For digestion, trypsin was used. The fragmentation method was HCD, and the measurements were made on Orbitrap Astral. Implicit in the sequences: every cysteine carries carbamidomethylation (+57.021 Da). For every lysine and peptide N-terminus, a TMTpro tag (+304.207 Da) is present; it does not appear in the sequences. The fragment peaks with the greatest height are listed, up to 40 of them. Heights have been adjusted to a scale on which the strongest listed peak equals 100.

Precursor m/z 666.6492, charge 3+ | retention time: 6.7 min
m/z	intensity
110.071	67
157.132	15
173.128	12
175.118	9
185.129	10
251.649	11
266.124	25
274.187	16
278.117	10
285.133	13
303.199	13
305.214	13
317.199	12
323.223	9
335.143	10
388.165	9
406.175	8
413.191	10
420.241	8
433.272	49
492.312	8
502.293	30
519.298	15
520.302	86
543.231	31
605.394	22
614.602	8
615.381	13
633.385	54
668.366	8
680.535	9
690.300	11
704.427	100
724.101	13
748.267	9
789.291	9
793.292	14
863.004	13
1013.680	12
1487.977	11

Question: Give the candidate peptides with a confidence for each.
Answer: QSIAIDDCTFHQCV (prob. 99%)

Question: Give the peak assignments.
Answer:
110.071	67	imm. H
157.132	15	int. IA-CO
173.128	12	?
175.118	9	?
185.129	10	int. IA
251.649	11	?
266.124	25	int. HQ
274.187	16	?
278.117	10	y2
285.133	13	int. FH
303.199	13	?
305.214	13	cleaved tag
317.199	12	?
323.223	9	?
335.143	10	?
388.165	9	y3-H2O
406.175	8	y3
413.191	10	int. FHQ
420.241	8	?
433.272	49	b1
492.312	8	a2
502.293	30	b2-H2O
519.298	15	?
520.302	86	b2
543.231	31	y4
605.394	22	a3
614.602	8	?
615.381	13	b3-H2O
633.385	54	b3
668.366	8	?
680.535	9	?
690.300	11	y5
704.427	100	b4
724.101	13	?
748.267	9	?
789.291	9	?
793.292	14	?
863.004	13	?
1013.680	12	?
1487.977	11	?

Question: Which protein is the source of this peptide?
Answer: AP-2 complex subunit mu (AP2M1, Q96CW1), residues 239 to 252.